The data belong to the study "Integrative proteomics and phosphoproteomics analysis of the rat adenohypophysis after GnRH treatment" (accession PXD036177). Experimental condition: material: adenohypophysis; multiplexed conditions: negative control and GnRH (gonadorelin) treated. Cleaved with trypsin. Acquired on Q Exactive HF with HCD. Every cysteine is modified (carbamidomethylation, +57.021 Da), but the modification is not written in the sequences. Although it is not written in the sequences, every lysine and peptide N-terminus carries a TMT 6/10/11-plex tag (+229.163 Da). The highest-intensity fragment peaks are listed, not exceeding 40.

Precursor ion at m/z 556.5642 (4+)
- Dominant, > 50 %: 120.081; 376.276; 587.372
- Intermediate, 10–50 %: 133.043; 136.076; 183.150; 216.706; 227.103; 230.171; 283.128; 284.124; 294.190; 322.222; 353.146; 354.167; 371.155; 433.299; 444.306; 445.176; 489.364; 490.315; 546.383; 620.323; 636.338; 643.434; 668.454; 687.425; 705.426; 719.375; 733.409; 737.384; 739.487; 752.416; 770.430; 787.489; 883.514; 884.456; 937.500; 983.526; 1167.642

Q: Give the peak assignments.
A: y1 at 376.276, y2 at 490.315, y3 at 587.372, y3 2+ at 294.190, b3 at 636.338, b4 at 737.384, b5 at 884.456, b6 at 983.526, b8 at 1167.642, b4-H2O at 719.375, internal PE at 227.103, internal PEG at 284.124, internal PEGS at 371.155, imm. F at 120.081, intact tag at 230.171

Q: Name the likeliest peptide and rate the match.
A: FMQTFVLAPEGSVPNK (confidence 0.99)
Probable co-eluting peptide: DFQLFGSPLGK, charge 3, m/z 556.33; its peaks: y2 at 433.299, y3 at 546.383, b3 at 620.323, y4 at 643.434, b4 at 733.409, y6 at 787.489, b6 at 937.500